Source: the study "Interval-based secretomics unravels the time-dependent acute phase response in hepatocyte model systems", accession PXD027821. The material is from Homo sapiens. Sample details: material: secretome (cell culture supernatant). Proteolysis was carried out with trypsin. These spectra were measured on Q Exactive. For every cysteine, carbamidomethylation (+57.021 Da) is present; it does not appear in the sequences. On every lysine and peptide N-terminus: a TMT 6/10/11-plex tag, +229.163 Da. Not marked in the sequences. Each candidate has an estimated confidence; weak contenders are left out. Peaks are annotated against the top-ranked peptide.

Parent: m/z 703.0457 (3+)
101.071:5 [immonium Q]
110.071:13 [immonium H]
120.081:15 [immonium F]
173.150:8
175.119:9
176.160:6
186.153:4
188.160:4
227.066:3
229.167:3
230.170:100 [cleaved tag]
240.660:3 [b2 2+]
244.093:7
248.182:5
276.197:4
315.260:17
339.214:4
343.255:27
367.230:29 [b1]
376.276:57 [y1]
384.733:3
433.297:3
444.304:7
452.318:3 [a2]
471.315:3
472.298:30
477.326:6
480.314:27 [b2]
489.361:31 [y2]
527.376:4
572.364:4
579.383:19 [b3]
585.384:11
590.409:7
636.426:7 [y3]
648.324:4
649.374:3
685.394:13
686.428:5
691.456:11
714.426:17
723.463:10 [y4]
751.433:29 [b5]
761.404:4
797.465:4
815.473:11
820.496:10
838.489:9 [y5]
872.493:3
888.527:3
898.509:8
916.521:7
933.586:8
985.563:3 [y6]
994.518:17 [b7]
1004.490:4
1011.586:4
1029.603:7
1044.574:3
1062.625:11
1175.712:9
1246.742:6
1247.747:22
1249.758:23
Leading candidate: HLVGDQDQFDSFLK 99%
PTMs: only the fixed ones
Elemental formula: C90[13C]8H149N21[15N]2O28
Mass error: +0.1 ppm
Source protein: Aminopeptidase B (RNPEP, Q9H4A4)
Position in protein: 426-439
Precursor neutral mass: 2106.115 Da
Stretches of unproven order: G4-D5, Q6-D7